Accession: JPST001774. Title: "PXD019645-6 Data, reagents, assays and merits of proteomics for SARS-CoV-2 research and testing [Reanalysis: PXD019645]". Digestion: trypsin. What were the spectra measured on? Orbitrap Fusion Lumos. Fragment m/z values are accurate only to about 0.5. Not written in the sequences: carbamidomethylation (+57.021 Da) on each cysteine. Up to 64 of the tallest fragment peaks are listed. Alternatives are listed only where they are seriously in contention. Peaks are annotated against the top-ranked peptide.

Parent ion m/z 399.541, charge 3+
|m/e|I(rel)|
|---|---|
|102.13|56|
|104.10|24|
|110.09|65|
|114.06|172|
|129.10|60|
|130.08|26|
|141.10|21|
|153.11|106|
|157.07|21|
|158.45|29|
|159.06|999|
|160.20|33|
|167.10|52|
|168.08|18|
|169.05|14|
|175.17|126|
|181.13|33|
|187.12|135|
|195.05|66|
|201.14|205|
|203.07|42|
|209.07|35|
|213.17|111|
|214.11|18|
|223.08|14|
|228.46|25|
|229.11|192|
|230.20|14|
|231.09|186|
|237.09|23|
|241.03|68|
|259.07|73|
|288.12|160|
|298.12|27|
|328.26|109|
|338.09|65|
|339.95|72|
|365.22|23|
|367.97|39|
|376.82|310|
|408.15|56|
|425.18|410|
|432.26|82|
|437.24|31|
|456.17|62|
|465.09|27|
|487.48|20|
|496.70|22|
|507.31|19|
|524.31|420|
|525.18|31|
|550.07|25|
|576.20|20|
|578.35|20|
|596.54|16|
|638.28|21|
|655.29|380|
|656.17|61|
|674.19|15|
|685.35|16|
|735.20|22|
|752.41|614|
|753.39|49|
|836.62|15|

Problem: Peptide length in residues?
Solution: The peptide is 10 residues long.

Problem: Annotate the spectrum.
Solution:
  175.17 y1
  425.18 y3
  213.17 y3 2+
  524.31 y4
  655.29 y5
  752.41 y6
  376.82 y6 2+
  187.12 b2
  157.07 y1-H2O
  432.26 y7-H2O 2+
  298.12 b3-H2O
  159.06 a2
  288.12 y2 or a3
  328.26 y5 2+ or b6-H2O 2+
  104.10 M immonium
  110.09 H immonium
  525.18 y4 13C
  656.17 y5 13C
  753.39 y6 13C

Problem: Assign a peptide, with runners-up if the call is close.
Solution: SVEEPMVHLR (confident)

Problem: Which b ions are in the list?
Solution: b2.

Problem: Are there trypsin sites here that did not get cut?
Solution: No, none.

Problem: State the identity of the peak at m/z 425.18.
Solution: Ion: y3. m/z: 425.18. Corresponds to the last 3 residues (HLR), charge 1+.